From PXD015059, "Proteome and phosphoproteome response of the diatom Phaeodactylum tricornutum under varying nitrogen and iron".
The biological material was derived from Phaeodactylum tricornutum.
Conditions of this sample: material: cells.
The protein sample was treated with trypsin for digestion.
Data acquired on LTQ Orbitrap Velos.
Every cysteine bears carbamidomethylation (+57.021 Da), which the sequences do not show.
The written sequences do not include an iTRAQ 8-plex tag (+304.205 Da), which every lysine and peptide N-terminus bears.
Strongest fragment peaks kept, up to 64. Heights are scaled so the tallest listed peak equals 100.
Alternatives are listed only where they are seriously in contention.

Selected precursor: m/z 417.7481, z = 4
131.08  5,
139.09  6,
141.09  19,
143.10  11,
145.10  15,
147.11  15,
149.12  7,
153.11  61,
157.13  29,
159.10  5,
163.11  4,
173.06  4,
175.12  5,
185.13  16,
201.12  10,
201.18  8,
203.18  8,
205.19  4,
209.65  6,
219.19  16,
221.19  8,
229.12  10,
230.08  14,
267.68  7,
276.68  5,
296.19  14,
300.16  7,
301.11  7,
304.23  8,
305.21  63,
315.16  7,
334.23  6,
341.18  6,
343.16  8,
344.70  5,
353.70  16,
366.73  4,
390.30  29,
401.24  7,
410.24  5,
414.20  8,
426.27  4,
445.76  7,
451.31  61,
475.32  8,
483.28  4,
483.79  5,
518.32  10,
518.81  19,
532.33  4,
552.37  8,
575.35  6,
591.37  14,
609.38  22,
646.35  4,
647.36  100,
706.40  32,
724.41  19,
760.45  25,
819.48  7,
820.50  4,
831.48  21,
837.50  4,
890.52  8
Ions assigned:
451.31: y1 +K
552.37: y2 +T
276.68: y2^2
609.38: y3 +G
724.41: y4 +D
837.50: y5 +L
475.32: b2 +LG
647.36: b4 +GD
760.45: b5 +I
831.48: b6 +A
267.68: y2-H2O^2
591.37: y3-H2O
296.19: y3-H2O^2
706.40: y4-H2O
353.70: y4-H2O^2
819.48: y5-H2O
410.24: y5-H2O^2
890.52: y6-H2O
445.76: y6-H2O^2
390.30: a1
157.13: IA-CO internal
173.06: GD internal
185.13: IA internal
201.12: DI-CO internal
229.12: DI internal
230.08: GGD internal
300.16: DIA internal
343.16: GGDI internal
305.21: cleaved tag
Candidate: LGGDIALDGTK, probability 0.99
Elemental formula: C59[13C]14H126N18[15N]2O23
Calculated monoisotopic mass: 1666.9715 Da
Matched intensity: 64%
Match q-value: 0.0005
Neutral mass: 1666.963 Da
Stretches of unproven order: L1-G2, G3-D4